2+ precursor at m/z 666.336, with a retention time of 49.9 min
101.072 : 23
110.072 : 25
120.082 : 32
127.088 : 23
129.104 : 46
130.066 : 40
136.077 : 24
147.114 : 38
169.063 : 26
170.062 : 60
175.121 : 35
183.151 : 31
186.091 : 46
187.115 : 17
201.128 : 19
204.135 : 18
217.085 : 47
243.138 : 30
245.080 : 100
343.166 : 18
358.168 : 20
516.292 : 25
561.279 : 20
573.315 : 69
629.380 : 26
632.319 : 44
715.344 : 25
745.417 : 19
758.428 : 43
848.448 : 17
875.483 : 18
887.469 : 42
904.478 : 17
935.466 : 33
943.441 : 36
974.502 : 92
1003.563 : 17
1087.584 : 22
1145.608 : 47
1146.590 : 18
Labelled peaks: 175.121 is y1 | 217.085 is a2 | 245.080 is b2 | 358.168 is b3 | 516.292 is y4 | 629.380 is y5 | 758.428 is y6 | 887.469 is y7 | 974.502 is y8 | 1087.584 is y9
Proposed sequence: DELSEEINNLR (confidence 99%)
Formula: C54H90N16O23
Calculated mass: 1330.6365 Da
Backbone bonds with an ion: 7 of 10
Organism: Homo sapiens
Measured neutral mass: 1330.657 Da
Order not shown by the fragments: D1-E2, N8-L10

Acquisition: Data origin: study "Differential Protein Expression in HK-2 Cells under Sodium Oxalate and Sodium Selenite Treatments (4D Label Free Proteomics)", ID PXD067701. Organism of origin: Homo sapiens. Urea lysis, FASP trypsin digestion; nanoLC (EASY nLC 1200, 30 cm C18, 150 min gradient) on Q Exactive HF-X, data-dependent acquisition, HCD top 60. The sample: strain: HK-2; material: cells. The proteins were cleaved with trypsin. Method used for fragmentation: HCD.